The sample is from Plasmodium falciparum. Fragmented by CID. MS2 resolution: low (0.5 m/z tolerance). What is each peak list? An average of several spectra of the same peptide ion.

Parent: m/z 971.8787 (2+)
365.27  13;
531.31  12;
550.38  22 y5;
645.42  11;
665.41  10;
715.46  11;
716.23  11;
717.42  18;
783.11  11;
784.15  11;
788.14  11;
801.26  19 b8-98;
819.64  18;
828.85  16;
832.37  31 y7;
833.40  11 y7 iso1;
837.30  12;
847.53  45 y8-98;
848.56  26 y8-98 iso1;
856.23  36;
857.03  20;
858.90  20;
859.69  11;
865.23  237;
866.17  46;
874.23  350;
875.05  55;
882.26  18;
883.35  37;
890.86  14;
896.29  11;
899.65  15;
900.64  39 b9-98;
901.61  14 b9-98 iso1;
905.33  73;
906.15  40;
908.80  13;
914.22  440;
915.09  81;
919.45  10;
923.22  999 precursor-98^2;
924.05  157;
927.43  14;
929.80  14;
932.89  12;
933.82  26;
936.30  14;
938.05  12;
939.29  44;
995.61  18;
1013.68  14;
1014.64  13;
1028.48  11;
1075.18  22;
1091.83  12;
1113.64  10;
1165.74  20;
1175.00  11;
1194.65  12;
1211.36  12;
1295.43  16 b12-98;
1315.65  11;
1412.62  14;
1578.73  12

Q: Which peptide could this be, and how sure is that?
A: TAQDDNSS[Phospho]VLS[Phospho]DGKSMK
ID confidence: 90%
Competing matches: TAQDDNS[Phospho]SVLS[Phospho]DGKSMK (10%)
The doubt is over which residue is modified.

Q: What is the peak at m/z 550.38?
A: For m/z 550.38, the assignment is y5: the last 5 residues (GKSMK), charge 1+.

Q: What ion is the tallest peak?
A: m/z 923.22 represents precursor-98^2, namely the whole peptide after loss of phosphoric acid.

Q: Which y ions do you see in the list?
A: y5 and y7.